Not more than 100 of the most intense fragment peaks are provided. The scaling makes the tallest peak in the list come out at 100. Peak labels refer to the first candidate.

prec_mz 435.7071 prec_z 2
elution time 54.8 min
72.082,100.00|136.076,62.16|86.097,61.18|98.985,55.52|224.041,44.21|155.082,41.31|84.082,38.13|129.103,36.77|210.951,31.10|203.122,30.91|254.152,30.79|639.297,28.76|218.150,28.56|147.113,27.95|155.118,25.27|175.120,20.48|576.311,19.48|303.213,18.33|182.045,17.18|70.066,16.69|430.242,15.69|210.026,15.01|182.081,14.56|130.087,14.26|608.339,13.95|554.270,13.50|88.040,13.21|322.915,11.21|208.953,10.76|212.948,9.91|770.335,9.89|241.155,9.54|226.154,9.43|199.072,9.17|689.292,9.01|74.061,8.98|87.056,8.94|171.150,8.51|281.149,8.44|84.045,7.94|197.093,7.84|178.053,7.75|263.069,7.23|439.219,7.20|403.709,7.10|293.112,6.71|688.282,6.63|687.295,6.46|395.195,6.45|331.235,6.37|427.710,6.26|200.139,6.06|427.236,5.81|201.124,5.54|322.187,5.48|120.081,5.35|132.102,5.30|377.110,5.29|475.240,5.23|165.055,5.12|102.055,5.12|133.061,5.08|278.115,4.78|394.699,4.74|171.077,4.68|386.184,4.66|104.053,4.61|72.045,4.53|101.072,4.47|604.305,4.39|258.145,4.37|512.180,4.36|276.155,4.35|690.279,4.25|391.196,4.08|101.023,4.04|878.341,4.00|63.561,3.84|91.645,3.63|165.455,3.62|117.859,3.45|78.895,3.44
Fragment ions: {"imm K-NH3": 84.082, "imm L/I": 86.097, "imm N": 87.056, "a1": 88.040, "imm M": 104.053, "y1-H2O": 129.103, "y1-NH3": 130.087, "imm Y": 136.076, "y1": 147.113, "b2-CH4SO": 199.072, "y2-H2O": 200.139, "y2-NH3": 201.124, "y2": 218.150, "b2": 263.069, "y3": 331.235, "b3": 377.110, "internal-NYI": 391.196, "p-CH4SO++": 403.709, "y5": 608.339}
Peptide call: DM[Oxidation]NYIAK (confidence 0.99)
Calculated monoisotopic mass: 869.3953 Da; Explained intensity: 31%; Cleavages seen: 5 of 6; Precursor neutral mass: 869.400 Da; Order taken from the database: D1-M2

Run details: The biological material was derived from Saccharomyces cerevisiae. Sample conditions: treatment: anti-FLAG pull-down (bait Xrn1-FLAG); extract: SDS-PAGE in-gel tryptic digest. Digestion protease: trypsin. Which instrument and fragmentation? Q Exactive and HCD.